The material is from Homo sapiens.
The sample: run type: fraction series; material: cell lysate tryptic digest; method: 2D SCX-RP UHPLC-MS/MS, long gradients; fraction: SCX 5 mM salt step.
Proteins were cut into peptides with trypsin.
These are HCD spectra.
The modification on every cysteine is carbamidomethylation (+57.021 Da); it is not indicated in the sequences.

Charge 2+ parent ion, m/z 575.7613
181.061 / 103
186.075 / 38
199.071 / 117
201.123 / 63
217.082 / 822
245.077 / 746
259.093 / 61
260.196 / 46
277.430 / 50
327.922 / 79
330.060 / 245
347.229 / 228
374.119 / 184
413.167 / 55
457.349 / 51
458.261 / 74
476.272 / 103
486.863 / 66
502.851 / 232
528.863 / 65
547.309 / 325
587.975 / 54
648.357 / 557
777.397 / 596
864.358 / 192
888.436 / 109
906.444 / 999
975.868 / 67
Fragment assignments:
- 260.20: y2
- 347.23: y3
- 476.27: y4
- 547.31: y5
- 648.36: y6
- 777.40: y7
- 906.44: y8
- 245.08: b2
- 374.12: b3
- 458.26: y4-H2O
- 888.44: y8-H2O
- 217.08: a2
- 201.12: SI internal
- 259.09: EE internal
Best match: DEEQ(+0.98)TAESIK 99%
Modified residues: deamidation on Q4
Theoretical neutral mass: 1149.5037 Da
Cleavages seen: 7 of 9
Protein match: DNA replication licensing factor MCM6 (MCM6, Q14566)
Residues: 317-326
Organism: Homo sapiens